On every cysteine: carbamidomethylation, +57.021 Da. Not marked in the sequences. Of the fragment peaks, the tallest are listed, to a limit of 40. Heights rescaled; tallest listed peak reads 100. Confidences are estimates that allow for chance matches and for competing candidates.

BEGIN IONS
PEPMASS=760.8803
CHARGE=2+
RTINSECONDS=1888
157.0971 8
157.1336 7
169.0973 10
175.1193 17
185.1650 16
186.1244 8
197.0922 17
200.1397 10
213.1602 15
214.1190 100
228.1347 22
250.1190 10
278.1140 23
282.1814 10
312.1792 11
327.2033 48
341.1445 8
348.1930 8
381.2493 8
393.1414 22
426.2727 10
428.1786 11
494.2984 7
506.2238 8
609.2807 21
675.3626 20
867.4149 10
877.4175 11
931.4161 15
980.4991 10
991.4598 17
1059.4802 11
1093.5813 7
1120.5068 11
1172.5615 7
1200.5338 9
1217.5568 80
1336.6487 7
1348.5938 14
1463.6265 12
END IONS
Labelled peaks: 157.0971 a2; 428.1786 b4; 494.2984 y4; 867.4149 y7; 980.4991 y8; 1093.5813 y9
Possible identities: {"SPNELIEEN(deam)SIFK": "85%", "another sequence or form": "15%"}
PTMs: deamidation on N9 | Calculated monoisotopic mass: 1519.7406 Da | Precursor error: +3.6 ppm | Intensity explained: 8% | Cleavages seen: 4 of 12 | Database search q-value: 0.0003 | Order not fixed by the main ion series: S1-E4, E7-N9, S10-K13

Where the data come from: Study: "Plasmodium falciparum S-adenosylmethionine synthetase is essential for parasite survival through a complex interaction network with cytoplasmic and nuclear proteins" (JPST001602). The protein sample was treated with trypsin for digestion. Fragmented by HCD.